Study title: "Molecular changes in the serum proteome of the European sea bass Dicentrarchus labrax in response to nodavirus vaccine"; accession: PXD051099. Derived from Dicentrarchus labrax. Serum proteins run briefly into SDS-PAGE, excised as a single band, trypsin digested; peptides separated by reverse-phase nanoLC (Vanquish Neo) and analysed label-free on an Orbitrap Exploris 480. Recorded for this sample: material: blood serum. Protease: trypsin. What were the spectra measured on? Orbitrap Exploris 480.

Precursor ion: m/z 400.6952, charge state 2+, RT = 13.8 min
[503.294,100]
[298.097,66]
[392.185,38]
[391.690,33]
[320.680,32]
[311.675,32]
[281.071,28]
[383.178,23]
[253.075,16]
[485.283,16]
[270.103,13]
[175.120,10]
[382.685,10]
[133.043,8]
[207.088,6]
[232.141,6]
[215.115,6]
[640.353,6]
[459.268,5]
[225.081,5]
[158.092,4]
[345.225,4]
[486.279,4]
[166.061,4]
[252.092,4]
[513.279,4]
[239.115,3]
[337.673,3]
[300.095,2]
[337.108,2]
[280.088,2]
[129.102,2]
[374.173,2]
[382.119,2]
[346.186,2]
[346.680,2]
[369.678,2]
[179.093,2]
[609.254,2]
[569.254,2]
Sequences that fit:
1. C(+57.02)HTGLGR [very high, 98%]
Modified residues: carbamidomethylation on C1
Molecular formula: C31H53N13O10S
Theoretical neutral mass: 799.3759 Da
Error: -0.1 ppm
Bond coverage: 5 of 6
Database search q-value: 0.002
Observed mass: 799.376 Da
Order not shown by the fragments: T3-G4
Marked peaks: 133.043 (a1+) | 158.092 (y1-NH3+) | 175.120 (y1+) | 215.115 (y2-NH3+) | 232.141 (y2+) | 239.115 (internal HT) | 270.103 (a2+) | 280.088 (b2-H2O+) | 298.097 (b2+) | 311.675 (y6-H2O++) | 320.680 (y6++) | 345.225 (y3+) | 391.690 (prec-H2O++) | 392.185 (prec-NH3++) | 485.283 (y5-H2O+) | 503.294 (y5+) | 569.254 (b5+) | 640.353 (y6+)